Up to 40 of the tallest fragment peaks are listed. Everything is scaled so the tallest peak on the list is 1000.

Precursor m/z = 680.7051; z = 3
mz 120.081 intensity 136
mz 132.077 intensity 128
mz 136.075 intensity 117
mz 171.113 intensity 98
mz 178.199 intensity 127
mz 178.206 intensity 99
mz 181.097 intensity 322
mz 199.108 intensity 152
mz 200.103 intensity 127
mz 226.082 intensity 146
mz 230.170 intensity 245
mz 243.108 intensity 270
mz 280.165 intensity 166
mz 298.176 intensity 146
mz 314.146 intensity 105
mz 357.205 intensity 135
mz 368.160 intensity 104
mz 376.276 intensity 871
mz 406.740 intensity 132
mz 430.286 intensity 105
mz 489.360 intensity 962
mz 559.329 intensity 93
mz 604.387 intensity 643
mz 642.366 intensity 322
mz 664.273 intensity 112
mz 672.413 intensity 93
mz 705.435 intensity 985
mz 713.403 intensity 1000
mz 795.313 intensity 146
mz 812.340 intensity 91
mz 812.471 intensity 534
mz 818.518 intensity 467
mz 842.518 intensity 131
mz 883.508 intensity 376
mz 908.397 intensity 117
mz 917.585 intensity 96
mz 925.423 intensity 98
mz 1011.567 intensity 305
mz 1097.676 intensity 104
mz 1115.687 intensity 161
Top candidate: NQAGYFMLPTVITDIK(+229.16), probability 0.99
Share of listed intensity explained: 66%
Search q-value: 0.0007
Protein's organism: Mus musculus
Ion assignments:
- imm F, 120.081
- imm Y, 136.075
- internal-PT-CO, 171.113
- internal-PT-H2O, 181.097
- internal-PT, 199.108
- internal-QA, 200.103
- b2-NH3, 226.082
- whole tag, 230.170
- b2, 243.108
- internal-PTV-H2O, 280.165
- internal-PTV, 298.176
- b3, 314.146
- internal-GYF, 368.160
- y1, 376.276
- y2, 489.360
- y3, 604.387
- b6-NH3, 664.273
- y4, 705.435
- b7-NH3, 795.313
- b7, 812.340
- y5, 818.518
- b8-NH3, 908.397
- y6, 917.585
- b8, 925.423
- y8-H2O, 1097.676
- y8, 1115.687

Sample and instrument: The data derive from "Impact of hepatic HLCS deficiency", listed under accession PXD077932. The sample derives from Mus musculus. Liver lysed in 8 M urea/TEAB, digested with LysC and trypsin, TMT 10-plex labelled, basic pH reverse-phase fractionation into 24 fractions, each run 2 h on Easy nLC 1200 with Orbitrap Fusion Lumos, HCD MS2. Peptides were produced with trypsin as the protease. MS/MS on Orbitrap Fusion Lumos, fragmentation by HCD.